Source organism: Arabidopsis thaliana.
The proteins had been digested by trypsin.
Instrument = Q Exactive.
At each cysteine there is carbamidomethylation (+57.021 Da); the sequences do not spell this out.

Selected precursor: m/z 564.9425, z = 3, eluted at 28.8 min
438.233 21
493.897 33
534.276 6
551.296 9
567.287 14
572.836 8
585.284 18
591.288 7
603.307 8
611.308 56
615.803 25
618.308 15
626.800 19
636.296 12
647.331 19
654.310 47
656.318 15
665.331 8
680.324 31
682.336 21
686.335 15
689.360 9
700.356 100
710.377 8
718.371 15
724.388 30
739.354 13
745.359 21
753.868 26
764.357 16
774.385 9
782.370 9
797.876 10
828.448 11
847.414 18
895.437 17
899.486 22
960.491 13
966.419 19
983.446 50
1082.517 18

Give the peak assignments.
[(438.233, "y3"), (567.287, "y4"), (591.288, "y10(2+)"), (611.308, "b6"), (636.296, "y5-18"), (654.310, "y5"), (710.377, "b7"), (764.357, "y6-18"), (782.370, "y6"), (966.419, "y8-17"), (983.446, "y8"), (1082.517, "y9")]

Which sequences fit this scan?
LADPDVVSNQSEYQK
Match confidence: 99%

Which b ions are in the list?
b6 and b7.

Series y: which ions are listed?
y3, y4, y5, y6, y8, y9 and y10.

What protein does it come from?
Peptide chain release factor APG3, chloroplastic (APG3, Q8RX79), residues 75 to 89 (shared; other genes: 1).